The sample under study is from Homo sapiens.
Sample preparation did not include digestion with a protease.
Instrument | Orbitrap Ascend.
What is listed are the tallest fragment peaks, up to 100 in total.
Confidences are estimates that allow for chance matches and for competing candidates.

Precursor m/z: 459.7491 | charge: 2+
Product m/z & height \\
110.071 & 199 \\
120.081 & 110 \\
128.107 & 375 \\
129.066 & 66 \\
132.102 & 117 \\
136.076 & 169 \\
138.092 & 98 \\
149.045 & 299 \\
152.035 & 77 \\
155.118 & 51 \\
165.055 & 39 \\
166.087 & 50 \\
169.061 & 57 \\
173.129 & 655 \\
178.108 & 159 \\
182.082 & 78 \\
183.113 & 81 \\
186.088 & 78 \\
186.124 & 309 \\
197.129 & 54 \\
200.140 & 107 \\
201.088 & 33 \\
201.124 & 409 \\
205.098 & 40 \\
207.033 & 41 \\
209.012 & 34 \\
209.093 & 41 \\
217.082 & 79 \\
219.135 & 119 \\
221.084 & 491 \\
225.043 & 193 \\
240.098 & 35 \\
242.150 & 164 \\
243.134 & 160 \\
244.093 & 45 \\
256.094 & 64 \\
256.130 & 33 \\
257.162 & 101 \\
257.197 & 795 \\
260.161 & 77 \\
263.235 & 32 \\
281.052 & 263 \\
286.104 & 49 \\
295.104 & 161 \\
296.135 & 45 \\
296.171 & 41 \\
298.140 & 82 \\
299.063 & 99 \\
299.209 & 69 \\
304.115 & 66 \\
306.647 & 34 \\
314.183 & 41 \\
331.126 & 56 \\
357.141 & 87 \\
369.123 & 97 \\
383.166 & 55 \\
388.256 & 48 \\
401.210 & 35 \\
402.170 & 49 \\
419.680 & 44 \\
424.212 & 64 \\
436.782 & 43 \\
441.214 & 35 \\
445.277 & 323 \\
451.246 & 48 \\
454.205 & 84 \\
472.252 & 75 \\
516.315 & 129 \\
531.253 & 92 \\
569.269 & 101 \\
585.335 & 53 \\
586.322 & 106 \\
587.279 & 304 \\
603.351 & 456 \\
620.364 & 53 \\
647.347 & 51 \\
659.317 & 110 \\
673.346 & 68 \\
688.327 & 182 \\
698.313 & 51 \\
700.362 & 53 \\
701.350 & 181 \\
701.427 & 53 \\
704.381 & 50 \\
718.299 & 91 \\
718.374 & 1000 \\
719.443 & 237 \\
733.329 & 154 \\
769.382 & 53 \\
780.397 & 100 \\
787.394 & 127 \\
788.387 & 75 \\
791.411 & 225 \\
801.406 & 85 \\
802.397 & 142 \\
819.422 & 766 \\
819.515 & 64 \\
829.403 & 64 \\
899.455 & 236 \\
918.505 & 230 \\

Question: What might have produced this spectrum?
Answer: VTDSAGKQL
Chance of being right: 0.99

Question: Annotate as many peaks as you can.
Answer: y1 = 132.10, a2 = 173.13, b2-H2O = 183.11, b2 = 201.12, y2-H2O = 242.15, y2-NH3 = 243.13, int. AGK = 257.16, y2 = 260.16, int. TDS-H2O = 286.10, b3-H2O = 298.14, int. TDS = 304.12, int. GKQ = 314.18, int. DSAG = 331.13, y3 = 388.26, y8-H2O 2+ = 401.21, y4 = 445.28, y5 = 516.32, y6-H2O = 585.34, y6-NH3 = 586.32, y6 = 603.35, y7-H2O = 700.36, y7-NH3 = 701.35, y7 = 718.37, b8-H2O = 769.38, b8 = 787.39, y8-H2O = 801.41, y8-NH3 = 802.40, y8 = 819.42

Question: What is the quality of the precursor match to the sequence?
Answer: Referenced to the computed m/z of 459.7482, the error is +2.0 ppm.